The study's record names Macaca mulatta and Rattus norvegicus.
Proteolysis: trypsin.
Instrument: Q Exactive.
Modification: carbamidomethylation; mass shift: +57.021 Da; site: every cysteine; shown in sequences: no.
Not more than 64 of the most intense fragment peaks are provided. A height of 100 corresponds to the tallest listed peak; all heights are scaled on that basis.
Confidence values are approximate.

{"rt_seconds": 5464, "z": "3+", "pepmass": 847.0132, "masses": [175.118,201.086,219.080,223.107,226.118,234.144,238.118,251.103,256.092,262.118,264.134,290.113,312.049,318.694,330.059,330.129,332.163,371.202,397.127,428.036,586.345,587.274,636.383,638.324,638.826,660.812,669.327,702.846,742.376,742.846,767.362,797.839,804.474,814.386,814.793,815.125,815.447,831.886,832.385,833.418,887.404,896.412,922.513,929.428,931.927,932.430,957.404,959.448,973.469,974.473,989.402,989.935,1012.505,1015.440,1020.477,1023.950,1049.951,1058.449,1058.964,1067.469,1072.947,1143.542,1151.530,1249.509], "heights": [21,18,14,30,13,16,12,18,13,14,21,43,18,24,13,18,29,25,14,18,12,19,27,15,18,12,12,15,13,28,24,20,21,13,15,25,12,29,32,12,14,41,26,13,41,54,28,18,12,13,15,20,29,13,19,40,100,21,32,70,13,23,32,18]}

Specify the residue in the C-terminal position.
That is lysine (K).

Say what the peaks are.
y2 (234.144), y3 (371.202), y5 (587.274), y10++ (638.324), y11++ (702.846), y12++ (767.362), y13++ (831.886), y14++ (896.412), y15++ (931.927), y17++ (1072.947), y14-H2O++ (887.404), y17-H3PO4++ (1023.950), y18-H3PO4++ (1067.469), b3-H2O (290.113), AEE internal (330.129), y10++ iso1 (638.826), y13++ iso1 (832.385), y15++ iso1 (932.430)

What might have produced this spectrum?
GSYSS[+79.9663]DAEEEEYRQQLSEHSK, 95%

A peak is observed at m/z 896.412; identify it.
The annotation at m/z 896.412 is y14++, which stands for the last 14 residues (EEEEYRQQLSEHSK), charge 2+.

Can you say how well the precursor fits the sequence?
That is an error of -0.2 ppm, since the calculated m/z is 847.0134.